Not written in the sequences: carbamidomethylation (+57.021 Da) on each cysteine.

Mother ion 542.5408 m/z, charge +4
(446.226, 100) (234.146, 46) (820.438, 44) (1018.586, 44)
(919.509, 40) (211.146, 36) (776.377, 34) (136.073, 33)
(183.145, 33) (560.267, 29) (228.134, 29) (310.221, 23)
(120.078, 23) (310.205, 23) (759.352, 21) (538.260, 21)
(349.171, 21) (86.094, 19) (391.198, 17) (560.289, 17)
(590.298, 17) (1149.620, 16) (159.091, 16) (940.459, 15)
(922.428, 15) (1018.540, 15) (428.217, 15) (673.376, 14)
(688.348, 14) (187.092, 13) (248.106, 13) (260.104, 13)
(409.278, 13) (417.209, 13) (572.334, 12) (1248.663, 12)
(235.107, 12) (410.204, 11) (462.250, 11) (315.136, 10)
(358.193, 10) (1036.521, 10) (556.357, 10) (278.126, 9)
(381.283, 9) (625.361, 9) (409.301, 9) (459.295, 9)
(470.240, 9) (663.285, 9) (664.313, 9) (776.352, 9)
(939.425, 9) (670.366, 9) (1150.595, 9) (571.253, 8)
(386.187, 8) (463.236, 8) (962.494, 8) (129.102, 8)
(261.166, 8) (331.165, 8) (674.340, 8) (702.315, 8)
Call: LNYAQWYPIVVFLNPDSK
Reliability: 99%
PTMs: none
Elemental formula: C105H151N23O27
Theoretical neutral mass: 2166.1150 Da
Precursor error: +8.8 ppm
Explained intensity: 49%
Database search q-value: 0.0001
From protein: Tight junction protein 1 (TJP1, Q07157)
Protein's organism: Homo sapiens
Order not fixed by the main ion series: L1-N2, A4-Q5, P8-I9, V11-L13, S17-K18
Peaks accounted for:
(446.226, 100) [y4] (234.146, 46) [y2] (820.438, 44) [unassigned] (1018.586, 44) [unassigned]
(919.509, 40) [unassigned] (211.146, 36) [internal PI] (776.377, 34) [b6] (136.073, 33) [imm Y]
(183.145, 33) [unassigned] (560.267, 29) [y5] (228.134, 29) [b2] (310.221, 23) [unassigned]
(120.078, 23) [imm F] (310.205, 23) [unassigned] (759.352, 21) [b6-17] (538.260, 21) [unassigned]
(349.171, 21) [y3] (86.094, 19) [imm L/I] (391.198, 17) [b3] (560.289, 17) [internal WYPI]
(590.298, 17) [b5] (1149.620, 16) [unassigned] (159.091, 16) [imm W] (940.459, 15) [unassigned]
(922.428, 15) [unassigned] (1018.540, 15) [y9] (428.217, 15) [y4-18] (673.376, 14) [unassigned]
(688.348, 14) [unassigned] (187.092, 13) [unassigned] (248.106, 13) [unassigned] (260.104, 13) [unassigned]
(409.278, 13) [internal PIVV] (417.209, 13) [unassigned] (572.334, 12) [unassigned] (1248.663, 12) [b10]
(235.107, 12) [internal YA] (410.204, 11) [unassigned] (462.250, 11) [unassigned] (315.136, 10) [unassigned]
(358.193, 10) [unassigned] (1036.521, 10) [unassigned] (556.357, 10) [unassigned] (278.126, 9) [unassigned]
(381.283, 9) [unassigned] (625.361, 9) [unassigned] (409.301, 9) [unassigned] (459.295, 9) [internal IVVF]
(470.240, 9) [unassigned] (663.285, 9) [unassigned] (664.313, 9) [unassigned] (776.352, 9) [unassigned]
(939.425, 9) [b7] (670.366, 9) [unassigned] (1150.595, 9) [unassigned] (571.253, 8) [unassigned]
(386.187, 8) [unassigned] (463.236, 8) [unassigned] (962.494, 8) [unassigned] (129.102, 8) [y1-18]
(261.166, 8) [unassigned] (331.165, 8) [y3-18] (674.340, 8) [unassigned] (702.315, 8) [unassigned]

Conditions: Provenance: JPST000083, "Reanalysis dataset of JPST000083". Sample origin: Homo sapiens. Sample details: strain: 414C2 induced pluripotent stem cell line; material: cells. Cleavage enzyme: trypsin. MS used: TripleTOF 5600.